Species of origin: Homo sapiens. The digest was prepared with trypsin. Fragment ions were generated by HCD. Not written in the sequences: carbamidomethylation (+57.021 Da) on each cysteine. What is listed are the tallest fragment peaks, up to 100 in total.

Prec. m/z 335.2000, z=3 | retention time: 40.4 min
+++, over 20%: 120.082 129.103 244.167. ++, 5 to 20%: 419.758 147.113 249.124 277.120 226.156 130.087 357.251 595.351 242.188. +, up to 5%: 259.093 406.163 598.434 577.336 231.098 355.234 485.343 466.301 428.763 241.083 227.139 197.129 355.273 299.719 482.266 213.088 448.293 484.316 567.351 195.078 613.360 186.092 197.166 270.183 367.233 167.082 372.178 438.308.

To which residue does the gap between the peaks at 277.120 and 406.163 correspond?
Delta = 129.043; match: glutamate (E) (residue mass 129.043).

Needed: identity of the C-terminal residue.
K, that is, lysine.

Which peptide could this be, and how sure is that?
FEELKIPK
Confidence in the match: almost certain, 99%

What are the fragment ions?
120.082 imm(F)
129.103 y1-H2O
130.087 y1-NH3
147.113 y1
226.156 y2-H2O
227.139 y2-NH3
231.098 internal EE-CO
241.083 internal EE-H2O
242.188 internal LK
244.167 y2
249.124 a2
259.093 internal EE
277.120 b2
299.719 y5 2+
355.234 y6-H2O 2+
355.273 internal LKI
357.251 y3
372.178 internal EEL
406.163 b3
419.758 y7-H2O 2+
428.763 y7 2+
484.316 internal ELKI
485.343 y4
598.434 y5